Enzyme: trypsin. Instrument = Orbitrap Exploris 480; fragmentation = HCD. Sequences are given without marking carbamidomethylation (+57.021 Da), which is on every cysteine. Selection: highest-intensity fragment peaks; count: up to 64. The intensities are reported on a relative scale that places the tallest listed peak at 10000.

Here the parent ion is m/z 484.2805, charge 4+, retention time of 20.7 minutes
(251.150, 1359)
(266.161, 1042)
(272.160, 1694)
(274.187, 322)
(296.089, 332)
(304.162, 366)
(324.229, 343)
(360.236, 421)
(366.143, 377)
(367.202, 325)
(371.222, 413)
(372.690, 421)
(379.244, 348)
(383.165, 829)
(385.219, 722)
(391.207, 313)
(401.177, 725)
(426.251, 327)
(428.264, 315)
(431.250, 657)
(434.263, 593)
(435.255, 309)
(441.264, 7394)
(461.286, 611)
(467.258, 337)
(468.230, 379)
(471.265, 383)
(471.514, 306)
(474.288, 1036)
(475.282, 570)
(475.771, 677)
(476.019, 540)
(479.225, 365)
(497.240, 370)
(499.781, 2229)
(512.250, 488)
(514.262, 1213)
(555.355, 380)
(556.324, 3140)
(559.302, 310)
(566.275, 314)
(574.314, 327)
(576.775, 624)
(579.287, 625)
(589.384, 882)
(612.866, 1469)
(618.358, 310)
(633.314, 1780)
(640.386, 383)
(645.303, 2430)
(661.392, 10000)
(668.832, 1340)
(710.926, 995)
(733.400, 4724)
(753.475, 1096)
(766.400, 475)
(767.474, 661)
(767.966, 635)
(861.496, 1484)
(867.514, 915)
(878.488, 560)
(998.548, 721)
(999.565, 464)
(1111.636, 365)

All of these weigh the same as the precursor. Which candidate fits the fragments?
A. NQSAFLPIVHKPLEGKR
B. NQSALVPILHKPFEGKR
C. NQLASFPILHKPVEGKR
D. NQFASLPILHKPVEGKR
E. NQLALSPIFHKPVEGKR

NQSALVPILHKPFEGKR, choice B. How many b and y ions does each candidate match? 4 for A, 18 for B, 5 for C, 2 for D and 2 for E.

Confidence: firm, 99%
Fragment annotation:
- internal LH, 251.150
- internal HK, 266.161
- internal SAL, 272.160
- internal PIL, 324.229
- y3, 360.236
- y6(2+), 367.202
- y9(3+), 371.222
- internal LHK, 379.244
- b4-H2O, 383.165
- b4, 401.177
- y7(2+), 431.250
- y11(3+), 441.264
- internal PILH, 461.286
- y4-H2O, 471.265
- y12(3+), 474.288
- b5-NH3, 497.240
- y8(2+), 499.781
- b5, 514.262
- y9(2+), 556.324
- internal PILHK, 589.384
- y10(2+), 612.866
- y11(2+), 661.392
- y12(2+), 710.926
- y6, 733.400
- y13(2+), 767.474
- y7, 861.496
- y8, 998.548
- y9, 1111.636